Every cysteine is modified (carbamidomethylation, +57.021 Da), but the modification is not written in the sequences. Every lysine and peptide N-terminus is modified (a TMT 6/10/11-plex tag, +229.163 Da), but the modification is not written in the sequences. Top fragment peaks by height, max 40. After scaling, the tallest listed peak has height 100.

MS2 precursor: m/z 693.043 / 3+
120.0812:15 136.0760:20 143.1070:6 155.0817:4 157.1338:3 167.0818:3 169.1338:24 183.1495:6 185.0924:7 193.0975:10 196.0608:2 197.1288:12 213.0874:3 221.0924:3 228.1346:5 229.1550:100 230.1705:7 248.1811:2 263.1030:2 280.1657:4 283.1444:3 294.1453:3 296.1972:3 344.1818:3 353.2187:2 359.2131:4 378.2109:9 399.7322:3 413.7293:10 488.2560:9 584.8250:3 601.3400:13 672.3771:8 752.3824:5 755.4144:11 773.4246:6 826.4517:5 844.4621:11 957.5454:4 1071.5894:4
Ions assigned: 229.1550 is y2 +PL; 344.1818 is y3 +D; 359.2131 is b1 +E; 488.2560 is b2 +E; 601.3400 is b3 +L; 672.3771 is b4 +A; 773.4246 is b5 +T; 844.4621 is b6 +A; 957.5454 is b7 +L; 1071.5894 is b8 +N; 755.4144 is b5-18; 826.4517 is b6-18; 169.1338 is PV-28 internal; 185.0924 is DP-28 internal; 193.0975 is GY-28 internal; 197.1288 is PV internal; 213.0874 is DP internal; 221.0924 is GY internal; 228.1346 is LN internal; 263.1030 is FD internal; 296.1972 is PVV internal; 353.2187 is PVVG internal; 120.0812 is Imm-F; 136.0760 is Imm-Y; 230.1705 is whole tag
Candidates:
1) EELATALNPVVGYFDPL [0.99]
Molecular formula: C94[13C]4H150N19[15N]O29; Calculated monoisotopic mass: 2076.0982 Da; Cleavages seen: 10 of 16; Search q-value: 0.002; Peptide ends: one end was not made by the enzyme

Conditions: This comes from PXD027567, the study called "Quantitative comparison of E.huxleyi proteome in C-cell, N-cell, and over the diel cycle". The sample derives from Emiliania huxleyi. Enzymatic digestion was performed using trypsin. MS2 spectra: HCD, acquired on Q Exactive HF.